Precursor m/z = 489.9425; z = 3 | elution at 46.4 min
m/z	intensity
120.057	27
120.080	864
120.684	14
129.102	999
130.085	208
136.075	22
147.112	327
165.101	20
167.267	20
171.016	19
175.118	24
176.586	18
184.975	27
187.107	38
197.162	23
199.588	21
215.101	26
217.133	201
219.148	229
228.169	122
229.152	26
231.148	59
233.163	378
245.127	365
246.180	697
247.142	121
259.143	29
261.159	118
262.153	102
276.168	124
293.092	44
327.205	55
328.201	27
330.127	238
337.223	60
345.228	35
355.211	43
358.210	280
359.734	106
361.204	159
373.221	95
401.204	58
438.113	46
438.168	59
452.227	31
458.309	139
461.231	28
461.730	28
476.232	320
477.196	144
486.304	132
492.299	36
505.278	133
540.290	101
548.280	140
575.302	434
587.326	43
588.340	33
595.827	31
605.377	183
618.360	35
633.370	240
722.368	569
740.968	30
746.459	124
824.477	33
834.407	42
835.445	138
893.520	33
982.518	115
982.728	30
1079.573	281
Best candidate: IFKPFIFVDDVK (confidence 99%)
Modified residues: none
Formula: C74H110N14O17
Precursor mass error: -7.9 ppm
Explained intensity: 86%
Cleavages seen: 10 of 11
Neutral mass: 1466.806 Da
Residues whose order the peaks leave open: I1-F2
Assigned peaks: 147.112 = y1; 246.180 = y2; 361.204 = y3; 476.232 = y4; 575.302 = y5; 722.368 = y6; 835.445 = y7; 982.518 = y8; 1079.573 = y9; 540.290 = y9 2+; 261.159 = b2; 486.304 = b4; 633.370 = b5; 746.459 = b6; 893.520 = b7; 129.102 = y1-H2O; 130.085 = y1-NH3; 228.169 = y2-H2O; 229.152 = y2-NH3; 595.827 = y10-NH3 2+; 233.163 = a2; 458.309 = a4; 605.377 = a5; 187.107 = internal-VD-CO; 215.101 = internal-VD; 217.133 = internal-PF-CO; 219.148 = internal-FV-CO; 245.127 = internal-PF; 247.142 = internal-FV; 276.168 = internal-FK; 330.127 = internal-VDD; 358.210 = internal-PFI; 373.221 = internal-FKP; 477.196 = internal-FVDD; 505.278 = internal-PFIF; 120.080 = immonium F

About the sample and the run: The specimen is from Homo sapiens. Peptides were fragmented with HCD.